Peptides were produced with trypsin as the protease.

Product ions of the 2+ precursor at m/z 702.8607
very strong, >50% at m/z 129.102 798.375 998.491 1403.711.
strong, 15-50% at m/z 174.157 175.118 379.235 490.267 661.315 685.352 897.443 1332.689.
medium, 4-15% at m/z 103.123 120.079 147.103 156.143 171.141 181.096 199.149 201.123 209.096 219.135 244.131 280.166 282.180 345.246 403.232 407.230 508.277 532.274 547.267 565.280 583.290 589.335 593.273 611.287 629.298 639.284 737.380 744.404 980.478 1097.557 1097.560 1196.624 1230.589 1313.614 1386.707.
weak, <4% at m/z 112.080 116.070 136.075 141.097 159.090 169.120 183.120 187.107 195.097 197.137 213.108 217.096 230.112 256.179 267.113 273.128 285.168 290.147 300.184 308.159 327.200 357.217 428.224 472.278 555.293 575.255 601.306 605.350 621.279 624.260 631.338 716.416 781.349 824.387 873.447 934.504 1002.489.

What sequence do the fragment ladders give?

The neutral mass of the precursor (m/z 702.8607, 2+) is 1403.707 Da.

y series, read from the C-terminus, starting from water plus a proton (19.018):
y1 175.118: +156.100 = R
y2 290.147: +115.029 = D
y3 403.232: +113.085 = L/I
y4 532.274: +129.042 = E
y5 661.315: +129.041 = E
y6 798.375: +137.060 = H
y7 897.443: +99.068 = V
y8 998.491: +101.048 = T
y9 1097.560: +99.069 = V
y10 1196.624: +99.064 = V
Last y ion to MH+: 208.09 = a gap that fits A + H (order open)

The b ladder begins at 1.007 (a proton) and is read from the N-terminus:
b? 308.159: +307.152 = unidentified residues
b? 407.230: +99.071 = V
b? 508.277: +101.047 = T
b? 744.404: +236.127 = a gap that fits H + V (order open)
b? 873.447: +129.043 = E
b? 1002.489: +129.042 = E
b? 1230.589: +228.100 = a gap that fits D + L/I, or E + V, or M + P, or N + N (order open)
Subtracting water and the last b ion from MH+: 156.11 = R

The steps fix [208.09]VVTVHEELDR, where a mass stands for residues that they leave open. I and L are not distinguished.

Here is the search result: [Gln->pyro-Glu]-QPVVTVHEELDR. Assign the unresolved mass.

[Gln->pyro-Glu]-QP accounts for the 208.09 gap (calc. 208.085).
Total: 1403.704 Da calculated, 1403.707 Da from the precursor.

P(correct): 0.99
Annotation: 798.38 = y6; 998.49 = y8; 897.44 = y7; 490.27 = b5-H2O; 661.32 = y5; 175.12 = y1; 379.24 = a4; 1097.56 = y9; 280.17 = a3; 508.28 = b5; 1230.59 = b11; 532.27 = y4; 407.23 = b4; 1196.62 = y10; 201.12 = int VT; 589.34 = b6-H2O; 744.40 = b7; 403.23 = y3; 181.10 = a2; 980.48 = y8-H2O; 873.45 = b8; 1002.49 = b9; 290.15 = y2; 308.16 = b3; 781.35 = y6-NH3; 428.22 = b8-H2O 2+